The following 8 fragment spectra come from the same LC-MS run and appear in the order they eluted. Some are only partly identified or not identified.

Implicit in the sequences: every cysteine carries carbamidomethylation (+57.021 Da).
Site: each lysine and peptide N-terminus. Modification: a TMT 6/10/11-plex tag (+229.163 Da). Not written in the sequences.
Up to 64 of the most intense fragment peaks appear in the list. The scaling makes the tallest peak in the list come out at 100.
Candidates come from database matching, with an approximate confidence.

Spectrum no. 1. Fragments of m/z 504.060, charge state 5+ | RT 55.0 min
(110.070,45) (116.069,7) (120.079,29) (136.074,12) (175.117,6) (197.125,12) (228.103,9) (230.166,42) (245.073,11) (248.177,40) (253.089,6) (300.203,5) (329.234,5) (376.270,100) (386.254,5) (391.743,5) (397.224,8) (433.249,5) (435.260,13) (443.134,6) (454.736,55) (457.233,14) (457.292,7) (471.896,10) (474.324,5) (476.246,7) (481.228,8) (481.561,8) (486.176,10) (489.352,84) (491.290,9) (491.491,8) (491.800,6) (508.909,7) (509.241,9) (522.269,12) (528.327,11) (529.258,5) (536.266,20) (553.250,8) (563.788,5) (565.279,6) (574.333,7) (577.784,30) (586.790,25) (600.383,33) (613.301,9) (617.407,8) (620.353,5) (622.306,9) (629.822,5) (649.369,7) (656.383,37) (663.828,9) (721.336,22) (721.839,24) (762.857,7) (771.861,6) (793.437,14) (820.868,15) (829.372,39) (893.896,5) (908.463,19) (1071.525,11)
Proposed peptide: unidentified
Measured neutral mass: 2515.264 Da

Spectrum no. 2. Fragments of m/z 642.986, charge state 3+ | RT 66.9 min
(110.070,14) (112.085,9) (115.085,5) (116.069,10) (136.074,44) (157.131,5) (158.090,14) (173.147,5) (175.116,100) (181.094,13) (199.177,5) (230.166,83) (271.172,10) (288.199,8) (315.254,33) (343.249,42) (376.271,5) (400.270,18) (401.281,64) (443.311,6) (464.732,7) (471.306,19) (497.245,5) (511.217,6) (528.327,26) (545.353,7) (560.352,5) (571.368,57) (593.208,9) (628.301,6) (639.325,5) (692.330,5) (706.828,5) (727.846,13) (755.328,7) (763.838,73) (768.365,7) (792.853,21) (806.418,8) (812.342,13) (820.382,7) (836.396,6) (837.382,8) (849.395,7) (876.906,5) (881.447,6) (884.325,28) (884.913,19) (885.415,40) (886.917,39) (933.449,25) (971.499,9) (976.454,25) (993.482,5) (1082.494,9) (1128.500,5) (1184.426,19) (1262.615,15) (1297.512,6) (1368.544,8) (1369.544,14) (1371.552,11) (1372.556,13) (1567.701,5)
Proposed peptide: IGAGDYQPTEQDILR and a sodium ion in place of a proton (+21.982 Da), position not fixed by the fragments (90%)
Measured neutral mass: 1925.936 Da
Annotation: 112.085 = imm(R-NH3) | 136.074 = imm(Y) | 158.090 = y(1)-NH3 | 175.116 = y(1) | 230.166 = tag ion | 271.172 = y(2)-NH3 | 288.199 = y(2) | 315.254 = a(1) | 343.249 = b(1) | 400.270 = b(2) | 401.281 = y(3) | 443.311 = a(3) | 471.306 = b(3) | 528.327 = b(4) | 792.853 = y(14)++ | 971.499 = y(8) | 1262.615 = y(10)

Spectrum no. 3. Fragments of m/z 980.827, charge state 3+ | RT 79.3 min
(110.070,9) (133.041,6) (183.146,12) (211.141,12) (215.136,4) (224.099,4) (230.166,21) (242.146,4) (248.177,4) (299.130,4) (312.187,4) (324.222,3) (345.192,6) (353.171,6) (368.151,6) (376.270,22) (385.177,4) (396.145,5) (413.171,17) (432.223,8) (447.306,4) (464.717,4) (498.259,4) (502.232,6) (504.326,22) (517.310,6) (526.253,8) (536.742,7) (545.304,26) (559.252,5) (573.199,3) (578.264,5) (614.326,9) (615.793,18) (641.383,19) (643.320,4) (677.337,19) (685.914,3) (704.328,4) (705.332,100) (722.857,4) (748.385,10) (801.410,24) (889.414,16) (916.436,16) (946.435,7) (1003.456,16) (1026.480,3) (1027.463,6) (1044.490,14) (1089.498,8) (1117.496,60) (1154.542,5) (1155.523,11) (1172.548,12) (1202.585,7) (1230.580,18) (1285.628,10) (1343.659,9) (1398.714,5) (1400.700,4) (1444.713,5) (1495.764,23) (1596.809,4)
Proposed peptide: N[Deamidated]SLCPSGGNILTPLLQQDCHQK selected as M+1 (90%)
Modifications: deamidation on N1
Measured neutral mass: 2939.459 Da (M+1 peak)
Annotation: 110.070 = imm(H) | 133.041 = imm(C(cam)) | 183.146 = PL-CO internal | 211.141 = PL internal | 215.136 = LT internal | 230.166 = tag ion | 242.146 = LQ internal | 299.130 = PSGG internal | 312.187 = LTP internal | 324.222 = PLL internal | 345.192 = b(1) | 376.270 = y(1) | 413.171 = PSGGN internal | 432.223 = b(2) | 504.326 = y(2) | 517.310 = a(3) | 526.253 = PSGGNI internal | 545.304 = b(3) | 578.264 = y(7)-NH3++ | 641.383 = y(3) | 643.320 = y(8)++ | 677.337 = a(4) | 705.332 = b(4) | 748.385 = y(10)++ | 801.410 = y(4) | 889.414 = b(6) | 916.436 = y(5) | 946.435 = b(7) | 1003.456 = b(8) | 1026.480 = y(6)-H2O | 1027.463 = y(6)-NH3 | 1044.490 = y(6) | 1089.498 = a(9) | 1117.496 = b(9) | 1154.542 = y(7)-H2O | 1155.523 = y(7)-NH3 | 1172.548 = y(7) | 1202.585 = a(10) | 1230.580 = b(10) | 1285.628 = y(8) | 1343.659 = b(11) | 1398.714 = y(9) | 1444.713 = b(12) | 1495.764 = y(10) | 1596.809 = y(11)

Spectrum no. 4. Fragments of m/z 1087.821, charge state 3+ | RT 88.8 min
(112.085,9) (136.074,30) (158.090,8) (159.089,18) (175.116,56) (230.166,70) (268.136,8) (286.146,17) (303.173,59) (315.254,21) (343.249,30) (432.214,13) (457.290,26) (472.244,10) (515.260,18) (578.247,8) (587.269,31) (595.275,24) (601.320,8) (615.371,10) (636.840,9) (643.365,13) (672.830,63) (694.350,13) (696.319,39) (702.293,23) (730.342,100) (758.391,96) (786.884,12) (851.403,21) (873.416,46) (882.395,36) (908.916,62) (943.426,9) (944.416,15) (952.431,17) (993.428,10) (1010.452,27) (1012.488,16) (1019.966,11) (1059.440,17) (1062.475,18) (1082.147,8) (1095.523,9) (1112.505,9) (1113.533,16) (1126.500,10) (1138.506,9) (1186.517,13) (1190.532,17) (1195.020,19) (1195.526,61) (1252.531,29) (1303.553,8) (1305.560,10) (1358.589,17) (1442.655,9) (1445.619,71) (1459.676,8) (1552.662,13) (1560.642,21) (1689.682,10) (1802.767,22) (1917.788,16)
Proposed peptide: LNWDDRTVN[Deamidated]DLEDSYGQQWTYEQR (95%)
Modifications: deamidation on N9
Measured neutral mass: 3260.441 Da
Annotation: 112.085 = imm(R-NH3) | 136.074 = imm(Y) | 158.090 = y(1)-NH3 | 159.089 = imm(W) | 175.116 = y(1) | 230.166 = tag ion | 286.146 = y(2)-NH3 | 303.173 = y(2) | 315.254 = a(1) | 343.249 = b(1) | 432.214 = y(3) | 457.290 = b(2) | 472.244 = DRTV internal | 515.260 = b(6)++ | 578.247 = y(4)-NH3 | 595.275 = y(4) | 615.371 = a(3) | 643.365 = b(3) | 672.830 = b(9)++ | 696.319 = y(5) | 730.342 = b(10)++ | 758.391 = b(4) | 786.884 = b(11)++ | 851.403 = b(12)++ | 873.416 = b(5) | 882.395 = y(6) | 908.916 = b(13)++ | 943.426 = b(14)-H2O++ | 952.431 = b(14)++ | 993.428 = y(7)-NH3 | 1010.452 = y(7) | 1012.488 = b(6)-NH3 | 1062.475 = b(16)++ | 1082.147 = prec-NH3+++ | 1113.533 = b(7)-NH3 | 1126.500 = b(17)++ | 1138.506 = y(8) | 1190.532 = b(18)++ | 1195.020 = y(19)++ | 1195.526 = y(9) | 1252.531 = y(20)++ | 1358.589 = y(10) | 1442.655 = b(10)-NH3 | 1445.619 = y(11) | 1459.676 = b(10) | 1560.642 = y(12) | 1689.682 = y(13) | 1802.767 = y(14) | 1917.788 = y(15)

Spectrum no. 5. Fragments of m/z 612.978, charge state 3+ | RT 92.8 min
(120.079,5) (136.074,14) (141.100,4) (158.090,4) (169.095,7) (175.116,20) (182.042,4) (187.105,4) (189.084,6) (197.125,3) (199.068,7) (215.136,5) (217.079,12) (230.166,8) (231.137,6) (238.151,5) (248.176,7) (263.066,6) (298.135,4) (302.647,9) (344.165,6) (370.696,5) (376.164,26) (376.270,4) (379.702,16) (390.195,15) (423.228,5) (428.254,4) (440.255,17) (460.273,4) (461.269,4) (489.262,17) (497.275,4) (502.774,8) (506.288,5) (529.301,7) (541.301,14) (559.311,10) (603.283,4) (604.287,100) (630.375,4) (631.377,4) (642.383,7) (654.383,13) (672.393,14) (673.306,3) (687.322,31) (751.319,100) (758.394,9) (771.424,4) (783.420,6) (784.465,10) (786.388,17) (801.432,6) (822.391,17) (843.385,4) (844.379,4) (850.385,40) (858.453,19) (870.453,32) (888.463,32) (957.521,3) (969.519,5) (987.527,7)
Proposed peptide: CVDM[Oxidation]VVSELTS[Dehydrated]TIR (35%); CVDM[Oxidation]VVSELTST[Dehydrated]IR (35%); CVDM[Oxidation]VVSELT[Dehydrated]STIR (15%)
Measured neutral mass: 1835.912 Da
Annotation under the best match: 158.090 = y(1)-NH3 | 169.095 = VS-H2O internal | 175.116 = y(1) | 187.105 = VS internal | 189.084 = SE-CO internal | 197.125 = LT-H2O internal | 199.068 = SE-H2O internal | 215.136 = LT internal | 217.079 = SE internal | 230.166 = tag ion | 263.066 = DM[Oxidation] internal | 390.195 = b(1) | 440.255 = y(4)-H2O | 461.269 = a(2) | 489.262 = b(2) | 541.301 = y(5)-H2O | 559.311 = y(5) | 604.287 = b(3) | 654.383 = y(6)-H2O | 672.393 = y(6) | 687.322 = b(4)-CH4SO | 751.319 = b(4) | 783.420 = y(7)-H2O | 786.388 = b(5)-CH4SO | 801.432 = y(7) | 822.391 = a(5) | 850.385 = b(5) | 870.453 = y(8)-H2O | 888.463 = y(8) | 969.519 = y(9)-H2O | 987.527 = y(9)

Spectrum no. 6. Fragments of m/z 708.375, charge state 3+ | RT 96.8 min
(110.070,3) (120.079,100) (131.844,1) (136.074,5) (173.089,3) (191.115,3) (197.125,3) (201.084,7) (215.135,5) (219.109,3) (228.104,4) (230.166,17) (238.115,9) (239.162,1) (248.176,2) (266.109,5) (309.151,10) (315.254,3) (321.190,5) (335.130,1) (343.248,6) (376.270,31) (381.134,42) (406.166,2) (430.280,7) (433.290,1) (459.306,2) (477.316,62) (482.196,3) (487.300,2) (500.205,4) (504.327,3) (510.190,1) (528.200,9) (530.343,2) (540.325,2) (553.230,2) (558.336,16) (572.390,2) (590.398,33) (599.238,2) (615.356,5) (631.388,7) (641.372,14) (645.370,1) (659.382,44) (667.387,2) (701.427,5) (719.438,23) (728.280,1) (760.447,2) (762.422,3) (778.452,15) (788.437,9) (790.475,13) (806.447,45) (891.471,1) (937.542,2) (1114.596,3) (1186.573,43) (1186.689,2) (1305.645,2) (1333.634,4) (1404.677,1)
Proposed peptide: LSQTFPN[Ammonia-loss]ADFAEITK (70%)
Measured neutral mass: 2122.103 Da
Annotation: 120.079 = imm(F) | 173.089 = AE-CO internal | 191.115 = FA-CO internal | 197.125 = IT-H2O internal | 201.084 = AE internal | 215.135 = IT internal | 219.109 = FA internal | 230.166 = tag ion | 239.162 = y(2)++ | 266.109 = PN[Ammonia-loss]A internal | 315.254 = a(1) | 343.248 = b(1) | 376.270 = y(1) | 381.134 = PN[Ammonia-loss]AD internal | 430.280 = b(2) | 459.306 = y(2)-H2O | 477.316 = y(2) | 528.200 = PN[Ammonia-loss]ADF internal | 530.343 = a(3) | 540.325 = b(3)-H2O | 558.336 = b(3) | 572.390 = y(3)-H2O | 590.398 = y(3) | 599.238 = PN[Ammonia-loss]ADFA internal | 631.388 = a(4) | 641.372 = b(4)-H2O | 659.382 = b(4) | 701.427 = y(4)-H2O | 719.438 = y(4) | 778.452 = a(5) | 788.437 = b(5)-H2O | 790.475 = y(5) | 806.447 = b(5) | 937.542 = y(6) | 1186.573 = b(9) | 1305.645 = a(10) | 1333.634 = b(10) | 1404.677 = b(11)

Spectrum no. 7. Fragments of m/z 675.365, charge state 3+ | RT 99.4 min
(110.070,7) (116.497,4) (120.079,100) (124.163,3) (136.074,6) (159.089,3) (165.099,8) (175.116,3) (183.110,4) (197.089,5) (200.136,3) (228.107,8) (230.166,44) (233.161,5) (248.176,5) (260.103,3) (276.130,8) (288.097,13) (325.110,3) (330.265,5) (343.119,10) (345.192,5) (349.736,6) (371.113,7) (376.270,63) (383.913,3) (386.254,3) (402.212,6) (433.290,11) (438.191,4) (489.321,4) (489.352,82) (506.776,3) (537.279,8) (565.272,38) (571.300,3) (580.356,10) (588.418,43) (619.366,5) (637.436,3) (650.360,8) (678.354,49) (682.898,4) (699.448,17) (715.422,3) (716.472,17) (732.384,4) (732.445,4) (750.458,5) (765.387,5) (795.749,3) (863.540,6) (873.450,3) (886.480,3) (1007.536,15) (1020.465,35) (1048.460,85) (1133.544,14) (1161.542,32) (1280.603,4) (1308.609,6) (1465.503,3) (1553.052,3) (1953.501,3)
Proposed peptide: DGYISN[Ammonia-loss]GELFQVLK (70%)
Measured neutral mass: 2023.073 Da
Annotation: 120.079 = imm(F) | 136.074 = imm(Y) | 230.166 = tag ion | 276.130 = FQ internal | 345.192 = b(1) | 371.113 = SN[Ammonia-loss]GE internal | 376.270 = y(1) | 402.212 = b(2) | 489.352 = y(2) | 537.279 = a(3) | 565.272 = b(3) | 588.418 = y(3) | 650.360 = a(4) | 678.354 = b(4) | 699.448 = y(4)-NH3 | 716.472 = y(4) | 765.387 = b(5) | 863.540 = y(5) | 1020.465 = a(8) | 1048.460 = b(8) | 1133.544 = a(9) | 1161.542 = b(9) | 1308.609 = b(10)

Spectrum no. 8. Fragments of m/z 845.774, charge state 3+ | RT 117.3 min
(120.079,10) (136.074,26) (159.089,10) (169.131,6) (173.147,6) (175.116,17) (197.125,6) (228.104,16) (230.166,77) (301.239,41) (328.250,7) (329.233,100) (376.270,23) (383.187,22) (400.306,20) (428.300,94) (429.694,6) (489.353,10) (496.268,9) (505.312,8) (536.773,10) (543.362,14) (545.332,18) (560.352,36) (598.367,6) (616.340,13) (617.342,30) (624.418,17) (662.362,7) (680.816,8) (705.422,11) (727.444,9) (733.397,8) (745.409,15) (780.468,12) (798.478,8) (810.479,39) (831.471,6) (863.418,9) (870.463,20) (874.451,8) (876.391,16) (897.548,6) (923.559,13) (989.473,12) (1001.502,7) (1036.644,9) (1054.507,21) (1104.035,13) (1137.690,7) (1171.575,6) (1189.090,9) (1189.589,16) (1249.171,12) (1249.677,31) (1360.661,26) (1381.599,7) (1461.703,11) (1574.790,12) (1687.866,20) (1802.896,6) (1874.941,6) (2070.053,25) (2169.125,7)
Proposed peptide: VVPVADIITPNQFEAELLSGR and a calcium ion in place of two protons (+37.947 Da), position not fixed by the fragments (90%)
Measured neutral mass: 2534.300 Da
Annotation: 120.079 = imm(F) | 169.131 = VP-CO internal | 175.116 = y(1) | 197.125 = VP internal | 230.166 = tag ion | 301.239 = a(1) | 329.233 = b(1) | 383.187 = PVAD internal | 400.306 = a(2) | 428.300 = b(2) | 496.268 = PVADI internal | 545.332 = y(5) | 624.418 = b(4) | 745.409 = y(7) | 810.479 = b(6) | 863.418 = y(15)++ | 923.559 = b(7) | 1036.644 = b(8) | 1054.507 = y(19)++ | 1104.035 = y(20)++ | 1137.690 = b(9)

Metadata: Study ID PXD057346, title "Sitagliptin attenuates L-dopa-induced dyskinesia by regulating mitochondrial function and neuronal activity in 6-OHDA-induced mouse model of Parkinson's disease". The sample is from Mus musculus. Striatal proteins digested on S-Trap with trypsin/LysC, TMT 11-plex labelled, pooled, high-pH reversed-phase fractionated into 24 fractions; nanoLC on C18 with Orbitrap Exploris 240 plus FAIMS Pro (CV -45/-60), HCD MS/MS. Conditions of this sample: run type: fraction series; material: striatum; mixed conditions: vehicle + L-dopa and sitagliptin + L-dopa; fraction: fraction 07. The digestion used trypsin. Measured on Orbitrap Exploris 240 (HCD).